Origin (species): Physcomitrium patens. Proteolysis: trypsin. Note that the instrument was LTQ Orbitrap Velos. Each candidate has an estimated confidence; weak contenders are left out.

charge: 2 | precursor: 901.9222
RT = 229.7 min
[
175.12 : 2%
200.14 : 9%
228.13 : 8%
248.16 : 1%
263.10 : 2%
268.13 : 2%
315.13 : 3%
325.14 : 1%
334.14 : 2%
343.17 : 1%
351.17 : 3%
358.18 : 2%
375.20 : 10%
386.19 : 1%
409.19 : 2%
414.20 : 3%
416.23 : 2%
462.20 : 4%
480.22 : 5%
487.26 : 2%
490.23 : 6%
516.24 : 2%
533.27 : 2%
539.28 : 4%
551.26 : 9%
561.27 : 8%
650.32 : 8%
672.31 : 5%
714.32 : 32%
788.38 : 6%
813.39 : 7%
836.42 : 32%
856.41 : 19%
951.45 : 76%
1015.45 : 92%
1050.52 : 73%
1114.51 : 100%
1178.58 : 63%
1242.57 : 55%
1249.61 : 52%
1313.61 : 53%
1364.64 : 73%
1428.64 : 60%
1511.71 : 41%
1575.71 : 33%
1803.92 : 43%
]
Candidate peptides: {"NLFDAQVDSVYAAM(ox)SR": 0.99}
Chemical formula: C77H119N21O27S | Error: -0.4 ppm | Backbone bonds with an ion: 12 of 15 | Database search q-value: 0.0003 | Source protein: Glucan endo-1,3-beta-D-glucosidase (LOC112294224, A9RSU6) | Location: 238-253 | Order taken from the database: N1-L2, D8-S9, M14-S15
Peak identities:
1114.51  y10
1015.45  y9
951.45  y9-CH4SO
1050.52  y10-CH4SO
1364.64  y13-CH4SO
1178.58  y11-CH4SO
1428.64  y13
1242.57  y11
1313.61  y12
1249.61  y12-CH4SO
1511.71  y14-CH4SO
1575.71  y14
714.32  y6
836.42  y8-CH4SO
375.20  b3
200.14  a2
551.26  y5
228.13  b2
650.32  y6-CH4SO
561.27  b5
813.39  y7
788.38  b7
490.23  b4
480.22  y4
462.20  internal FDAQ
315.13  internal DAQ
175.12  y1
487.26  y5-CH4SO
409.19  y3
334.14  internal FDA
416.23  y4-CH4SO
263.10  internal FD
358.18  b3-NH3